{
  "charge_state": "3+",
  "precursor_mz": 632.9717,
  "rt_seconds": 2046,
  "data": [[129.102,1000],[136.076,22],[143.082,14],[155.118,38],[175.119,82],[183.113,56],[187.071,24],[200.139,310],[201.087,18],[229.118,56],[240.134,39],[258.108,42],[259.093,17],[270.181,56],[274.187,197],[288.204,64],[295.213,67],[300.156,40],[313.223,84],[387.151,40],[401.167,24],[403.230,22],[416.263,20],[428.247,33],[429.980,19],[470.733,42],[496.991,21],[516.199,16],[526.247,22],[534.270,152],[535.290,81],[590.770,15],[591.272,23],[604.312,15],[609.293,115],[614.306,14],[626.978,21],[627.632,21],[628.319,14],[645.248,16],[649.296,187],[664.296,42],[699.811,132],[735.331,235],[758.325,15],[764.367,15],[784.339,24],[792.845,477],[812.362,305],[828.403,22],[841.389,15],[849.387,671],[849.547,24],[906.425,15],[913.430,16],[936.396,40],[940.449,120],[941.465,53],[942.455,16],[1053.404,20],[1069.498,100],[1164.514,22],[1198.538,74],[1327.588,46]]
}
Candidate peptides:
1. AKIDAAEEEKYDMEVR [0.99]
Modified residues: none; Formula: C80H129N21O30S; Monoisotopic mass: 1895.8935 Da; Mass error: -0.1 ppm; Bonds covered: 15 of 15; Protein: Troponin I, fast skeletal muscle (TNNI2, P48788); Location: 70-85; Protein's organism: Homo sapiens
Peak annotations: y1 at 175.12; y2 at 274.19; y3 at 403.23; y4 at 534.27; y5 at 649.30; y6 at 812.36; y7 at 940.45; y7²⁺ at 470.73; y8 at 1069.50; y9 at 1198.54; y10 at 1327.59; y10²⁺ at 664.30; y11²⁺ at 699.81; y12²⁺ at 735.33; y13²⁺ at 792.85; y14²⁺ at 849.39; y15²⁺ at 913.43; y15³⁺ at 609.29; b2 at 200.14; b3 at 313.22; b4 at 428.25; b8 at 828.40; y8-H2O²⁺ at 526.25; y9-H2O²⁺ at 590.77; y13-NH3²⁺ at 784.34; b2-NH3 at 183.11; b3-H2O at 295.21; int. AA at 143.08; int. DA at 187.07; int. AE at 201.09; int. ID at 229.12; int. DAA at 258.11; int. EE at 259.09; int. IDA at 300.16; int. DAAE at 387.15; int. AAEE at 401.17; Y immonium at 136.08

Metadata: Origin (species): Homo sapiens. Fragmentation by HCD.